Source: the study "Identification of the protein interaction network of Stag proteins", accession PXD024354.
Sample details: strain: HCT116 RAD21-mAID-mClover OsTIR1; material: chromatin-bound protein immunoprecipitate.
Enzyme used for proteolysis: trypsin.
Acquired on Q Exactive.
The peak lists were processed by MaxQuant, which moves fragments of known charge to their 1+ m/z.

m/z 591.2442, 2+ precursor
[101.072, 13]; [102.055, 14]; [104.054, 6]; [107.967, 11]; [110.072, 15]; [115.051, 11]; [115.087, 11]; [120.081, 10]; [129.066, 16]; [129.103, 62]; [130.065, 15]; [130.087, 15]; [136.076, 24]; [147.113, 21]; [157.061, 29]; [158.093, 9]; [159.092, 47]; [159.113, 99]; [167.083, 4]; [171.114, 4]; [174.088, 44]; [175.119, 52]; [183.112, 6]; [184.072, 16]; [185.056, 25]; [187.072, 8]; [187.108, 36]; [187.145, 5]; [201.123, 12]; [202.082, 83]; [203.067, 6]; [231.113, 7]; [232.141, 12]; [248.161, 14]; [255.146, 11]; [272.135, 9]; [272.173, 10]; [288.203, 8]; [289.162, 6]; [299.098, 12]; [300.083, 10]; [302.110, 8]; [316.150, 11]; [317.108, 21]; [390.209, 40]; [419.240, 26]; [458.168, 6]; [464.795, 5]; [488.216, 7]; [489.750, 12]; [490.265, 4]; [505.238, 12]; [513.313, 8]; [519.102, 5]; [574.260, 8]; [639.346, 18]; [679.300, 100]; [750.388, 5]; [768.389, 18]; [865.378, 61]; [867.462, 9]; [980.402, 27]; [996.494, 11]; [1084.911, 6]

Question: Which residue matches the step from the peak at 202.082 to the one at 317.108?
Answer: They sit 115.026 apart, and that matches aspartate (D) (residue mass 115.027).

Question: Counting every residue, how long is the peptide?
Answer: 10 residues long.

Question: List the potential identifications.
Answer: NSDWSSDTNR
Estimated confidence: 0.99

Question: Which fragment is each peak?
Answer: y6 679.300; b2 202.082; y7 865.378; y1 175.119; W immonium 159.092; a2 174.088; y3 390.209; y8 980.402; b2-NH3 185.056; b3 317.108; b2-H2O 184.072; b3-H2O 299.098; y4 505.238; b3-NH3 300.083; y1-NH3 158.093; y2-NH3 272.135; y5-H2O 574.260; y4-NH3 488.216; int(SD) 203.067; y2 289.162

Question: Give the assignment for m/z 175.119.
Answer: The signal at m/z 175.119 corresponds to y1, namely the last residue (R), charge 1+.

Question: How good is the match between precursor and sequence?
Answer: Theoretical m/z = 591.2445, thus error = -0.5 ppm.

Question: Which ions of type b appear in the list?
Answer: b2 and b3.